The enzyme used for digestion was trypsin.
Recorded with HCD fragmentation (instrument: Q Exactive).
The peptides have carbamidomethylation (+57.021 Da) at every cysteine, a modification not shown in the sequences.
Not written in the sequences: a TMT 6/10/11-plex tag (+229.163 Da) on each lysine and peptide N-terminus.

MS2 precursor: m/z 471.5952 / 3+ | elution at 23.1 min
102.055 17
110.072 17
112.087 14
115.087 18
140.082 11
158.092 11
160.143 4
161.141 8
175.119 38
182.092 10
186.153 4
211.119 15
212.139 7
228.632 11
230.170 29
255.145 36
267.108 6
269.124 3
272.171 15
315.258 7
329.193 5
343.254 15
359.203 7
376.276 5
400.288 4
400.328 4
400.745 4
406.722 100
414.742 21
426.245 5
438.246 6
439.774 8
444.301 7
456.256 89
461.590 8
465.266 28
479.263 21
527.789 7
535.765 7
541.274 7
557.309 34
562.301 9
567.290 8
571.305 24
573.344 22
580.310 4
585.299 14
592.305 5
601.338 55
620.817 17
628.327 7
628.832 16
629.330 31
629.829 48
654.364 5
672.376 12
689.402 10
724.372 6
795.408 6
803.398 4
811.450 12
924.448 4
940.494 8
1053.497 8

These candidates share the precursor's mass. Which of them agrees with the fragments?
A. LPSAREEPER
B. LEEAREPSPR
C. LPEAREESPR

B, which is LEEAREPSPR. Matched b and y ions by option: 3 for A, 15 for B and 7 for C.

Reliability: 0.99
Fragment matches: 175.12 is y_1 | 272.17 is y_2 | 359.20 is y_3 | 456.26 is y_4 | 228.63 is y_4++ | 585.30 is y_5 | 406.72 is y_7++ | 535.77 is y_9++ | 343.25 is b_1 | 601.34 is b_3 | 672.38 is b_4 | 414.74 is b_5++ | 479.26 is b_6++ | 527.79 is b_7++ | 571.31 is b_8++ | 158.09 is y_1-NH3 | 255.15 is y_2-NH3 | 438.25 is y_4-H2O | 567.29 is y_5-H2O | 724.37 is y_6-NH3 | 795.41 is y_7-NH3 | 924.45 is y_8-NH3 | 1053.50 is y_9-NH3 | 654.36 is b_4-H2O | 811.45 is b_5-NH3 | 940.49 is b_6-NH3 | 562.30 is b_8-H2O++ | 315.26 is a_1 | 444.30 is a_2 | 573.34 is a_3 | 102.06 is imm. E | 112.09 is imm. R-NH3 | 230.17 is cleaved tag